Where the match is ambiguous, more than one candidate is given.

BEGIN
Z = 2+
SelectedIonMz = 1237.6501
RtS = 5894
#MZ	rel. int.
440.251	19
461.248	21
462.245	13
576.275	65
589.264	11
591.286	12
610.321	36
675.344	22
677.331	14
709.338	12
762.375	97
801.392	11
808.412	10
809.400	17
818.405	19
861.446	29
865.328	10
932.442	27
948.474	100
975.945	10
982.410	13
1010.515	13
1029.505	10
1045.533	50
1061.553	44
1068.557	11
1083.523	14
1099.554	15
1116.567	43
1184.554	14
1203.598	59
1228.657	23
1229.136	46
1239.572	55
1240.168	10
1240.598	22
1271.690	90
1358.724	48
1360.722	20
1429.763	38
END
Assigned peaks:
461.248 y4
576.275 y5
675.344 y6
762.375 y7
861.446 y8
948.474 y9
1061.553 y10
1271.690 y12
1358.724 y13
1429.763 y14
818.405 b7
932.442 b8
1045.533 b9
1116.567 b10
1203.598 b11
1099.554 b10-NH3
1228.657 prec-H2O++
1229.136 prec-NH3++
Sequence: LNVTSTW[Oxidation]NLASPLLSVSVDGTQR, probability 65%
Observed mass: 2473.286 Da

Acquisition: The sample analysed here came from Homo sapiens. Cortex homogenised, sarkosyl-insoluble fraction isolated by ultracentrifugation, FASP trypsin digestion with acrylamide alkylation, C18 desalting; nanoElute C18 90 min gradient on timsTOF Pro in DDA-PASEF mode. Experimental condition: material: cerebral cortex; clinical group: chronic traumatic encephalopathy; extract: sarkosyl-insoluble fraction. Digestion was done with trypsin. Instrument of acquisition: timsTOF Pro.